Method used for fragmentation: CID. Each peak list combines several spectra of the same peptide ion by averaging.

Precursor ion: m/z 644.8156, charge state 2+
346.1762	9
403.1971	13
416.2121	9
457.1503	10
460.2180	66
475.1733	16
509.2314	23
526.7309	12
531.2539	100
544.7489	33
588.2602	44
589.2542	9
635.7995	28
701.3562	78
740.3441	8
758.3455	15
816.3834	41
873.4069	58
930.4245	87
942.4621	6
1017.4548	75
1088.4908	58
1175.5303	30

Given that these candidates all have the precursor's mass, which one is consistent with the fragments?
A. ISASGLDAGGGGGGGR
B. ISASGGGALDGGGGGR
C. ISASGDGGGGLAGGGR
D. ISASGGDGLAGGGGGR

D (ISASGGDGLAGGGGGR).

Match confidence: 0.99
Fragment annotation: 346.1762 (y4); 403.1971 (y5); 460.2180 (y6); 531.2539 (y7); 701.3562 (y9); 816.3834 (y10); 873.4069 (y11); 930.4245 (y12); 1017.4548 (y13); 509.2314 (y13^2); 1088.4908 (y14); 544.7489 (y14^2); 1175.5303 (y15); 416.2121 (b5); 588.2602 (b7); 758.3455 (b9); 740.3441 (b9-18); 635.7995 (p-18^2); 589.2542 (b7 isotope)